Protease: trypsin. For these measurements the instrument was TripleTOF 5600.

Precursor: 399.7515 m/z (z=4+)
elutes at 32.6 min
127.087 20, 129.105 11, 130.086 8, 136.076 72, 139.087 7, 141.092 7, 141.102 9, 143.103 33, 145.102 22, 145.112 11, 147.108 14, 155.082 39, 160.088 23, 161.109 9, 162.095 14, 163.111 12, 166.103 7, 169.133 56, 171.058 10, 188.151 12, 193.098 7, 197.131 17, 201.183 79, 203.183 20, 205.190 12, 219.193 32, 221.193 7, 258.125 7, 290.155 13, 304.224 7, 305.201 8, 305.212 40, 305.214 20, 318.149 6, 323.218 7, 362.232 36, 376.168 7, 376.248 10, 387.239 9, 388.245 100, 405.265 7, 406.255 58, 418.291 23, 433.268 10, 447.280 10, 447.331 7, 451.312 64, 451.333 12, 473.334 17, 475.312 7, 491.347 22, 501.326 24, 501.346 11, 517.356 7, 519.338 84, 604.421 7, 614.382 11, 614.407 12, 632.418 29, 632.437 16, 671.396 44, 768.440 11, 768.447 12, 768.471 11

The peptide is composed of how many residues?
9 amino acid residues.

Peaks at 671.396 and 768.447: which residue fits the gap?
The step is 97.051; proline (P) has residue mass 97.053 and matches it.

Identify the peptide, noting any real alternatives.
* [iTRAQ8plex]-TLLPVPGYK[iTRAQ8plex], very high

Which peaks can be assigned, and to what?
136.076	Y immonium
305.212	whole tag
406.255	b1
451.312	y1
491.347	a2
501.326	b2-H2O
519.338	b2
604.421	a3
614.407	b3-H2O
632.418	b3
671.396	y3
768.447	y4

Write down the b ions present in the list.
b1, b2 and b3.

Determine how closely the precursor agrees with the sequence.
Calculation gives m/z 399.7550, hence an error of -8.7 ppm.

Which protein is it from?
Valine--tRNA ligase (Vars1, Q9Z1Q9), residues 498 to 506.